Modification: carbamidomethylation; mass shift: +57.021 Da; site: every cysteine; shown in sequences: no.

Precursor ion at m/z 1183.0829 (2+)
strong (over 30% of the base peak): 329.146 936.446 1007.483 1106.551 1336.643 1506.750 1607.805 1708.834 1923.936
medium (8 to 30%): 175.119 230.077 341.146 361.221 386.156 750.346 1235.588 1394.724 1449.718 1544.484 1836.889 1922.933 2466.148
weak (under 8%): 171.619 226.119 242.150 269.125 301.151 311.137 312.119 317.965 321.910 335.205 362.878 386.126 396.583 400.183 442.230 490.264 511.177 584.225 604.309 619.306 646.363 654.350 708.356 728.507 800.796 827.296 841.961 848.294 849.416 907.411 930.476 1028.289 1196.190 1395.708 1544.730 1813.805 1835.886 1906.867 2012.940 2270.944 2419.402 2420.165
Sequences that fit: {"NDVLSQTTGITEVASVMEQ[+0.9840]SVR": "99%"}
PTMs: deamidation on Q19; Molecular formula: C97H165N27O39S; Monoisotopic mass: 2364.1479 Da; Bonds covered: 19 of 21; Protein match: HAMP domain protein (FUT82_10815, A0A0B7GWJ1); Position in protein: 409-430; Measured neutral mass: 2364.151 Da
Peak assignments: 1336.643 y12; 1708.834 y16; 329.146 b3; 1506.750 y14; 1923.936 y18; 1007.483 y9; 1106.551 y10; 936.446 y8; 1607.805 y15; 1836.889 y17; 1235.588 y11; 750.346 y6; 230.077 b2; 1449.718 y13; 175.119 y1; 361.221 y3; 849.416 y7; 442.230 b4; 490.264 y4; 301.151 a3; 619.306 y5; 311.137 b3-H2O; 312.119 b3-NH3

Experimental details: Enzyme used for proteolysis: trypsin. Mass spectrometer used: Q Exactive.